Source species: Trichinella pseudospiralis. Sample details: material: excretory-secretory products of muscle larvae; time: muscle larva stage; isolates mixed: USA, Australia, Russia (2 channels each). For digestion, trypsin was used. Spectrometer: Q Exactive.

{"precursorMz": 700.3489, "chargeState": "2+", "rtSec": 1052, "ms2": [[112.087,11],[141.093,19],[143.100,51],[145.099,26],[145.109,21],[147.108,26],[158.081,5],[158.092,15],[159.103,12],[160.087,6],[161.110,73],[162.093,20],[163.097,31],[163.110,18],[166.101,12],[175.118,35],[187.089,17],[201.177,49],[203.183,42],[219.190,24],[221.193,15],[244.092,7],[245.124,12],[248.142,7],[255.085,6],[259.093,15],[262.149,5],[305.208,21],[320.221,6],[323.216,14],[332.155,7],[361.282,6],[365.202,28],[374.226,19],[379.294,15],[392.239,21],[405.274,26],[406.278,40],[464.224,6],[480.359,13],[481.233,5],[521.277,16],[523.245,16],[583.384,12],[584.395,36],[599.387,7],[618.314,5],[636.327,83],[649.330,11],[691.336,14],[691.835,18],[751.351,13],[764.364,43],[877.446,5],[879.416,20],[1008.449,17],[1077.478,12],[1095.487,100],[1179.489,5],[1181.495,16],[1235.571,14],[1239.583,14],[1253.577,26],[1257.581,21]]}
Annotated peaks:
175.118 y1 +R
262.149 y2 +S
523.245 y5 +SSS
636.327 y6 +L
751.351 y7 +D
879.416 y8 +Q
1008.449 y9 +E
392.239 b1 +[+304.2054]-S
521.277 b2 +E
649.330 b3 +Q
764.364 b4 +D
877.446 b5 +L
158.092 y1-NH3
245.124 y2-NH3
332.155 y3-NH3
618.314 y6-H2O
691.336 prec-H2O^2+
691.835 prec-NH3^2+
112.087 immonium R-NH3
305.208 cleaved tag
Best match: [+304.2054]-SEQDLSSSSR
Confidence: confident
Other candidates: nothing close
Calculated mass: 1398.6894 Da | Explained intensity: 29% | Backbone bonds with an ion: 7 of 9 | Precursor neutral mass: 1398.683 Da | Residues whose order the peaks leave open: none